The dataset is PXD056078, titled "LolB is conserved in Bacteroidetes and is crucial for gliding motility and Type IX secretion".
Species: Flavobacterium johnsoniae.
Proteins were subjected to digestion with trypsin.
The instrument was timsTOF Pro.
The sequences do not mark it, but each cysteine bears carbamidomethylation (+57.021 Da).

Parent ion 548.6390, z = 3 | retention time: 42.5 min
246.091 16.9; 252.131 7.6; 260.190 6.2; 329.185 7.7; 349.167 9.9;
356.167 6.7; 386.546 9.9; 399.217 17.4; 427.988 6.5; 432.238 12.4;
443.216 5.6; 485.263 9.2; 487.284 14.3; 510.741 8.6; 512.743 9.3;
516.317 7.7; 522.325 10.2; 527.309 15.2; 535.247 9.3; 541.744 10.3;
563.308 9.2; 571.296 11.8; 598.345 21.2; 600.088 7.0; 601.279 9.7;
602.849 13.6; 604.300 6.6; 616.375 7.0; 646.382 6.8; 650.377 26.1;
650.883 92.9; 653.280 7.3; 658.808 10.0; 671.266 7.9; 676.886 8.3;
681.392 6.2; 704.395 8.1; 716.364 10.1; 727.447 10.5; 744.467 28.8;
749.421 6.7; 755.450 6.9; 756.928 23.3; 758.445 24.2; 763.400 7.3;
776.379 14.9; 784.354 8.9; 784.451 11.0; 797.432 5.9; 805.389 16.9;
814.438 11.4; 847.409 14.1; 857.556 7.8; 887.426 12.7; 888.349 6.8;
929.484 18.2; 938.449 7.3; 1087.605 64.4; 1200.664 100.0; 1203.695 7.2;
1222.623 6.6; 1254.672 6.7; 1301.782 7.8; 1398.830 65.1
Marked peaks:
* 616.38 = y5
* 744.47 = y6
* 857.56 = y7
* 1087.61 = y9
* 1200.66 = y10
* 650.38 = y11^2+
* 1398.83 = y12
* 756.93 = y13^2+
* 246.09 = b2
* 749.42 = b13^2+
* 598.35 = y5-H2O
* 727.45 = y6-NH3
* 443.22 = internal-VLDD
Suggested sequence: MNVVLDDIKENIIK
Conf.: 0.99
Calculated monoisotopic mass: 1642.8964 Da
Error: -0.7 ppm
Matched intensity: 39%
From protein: Uncharacterized protein (SAMN05444388_11676, A0A1M5VAH5)
Location: 186-199
Taxon: Flavobacterium johnsoniae
Precursor neutral mass: 1642.895 Da
Order not shown by the fragments: E10-I13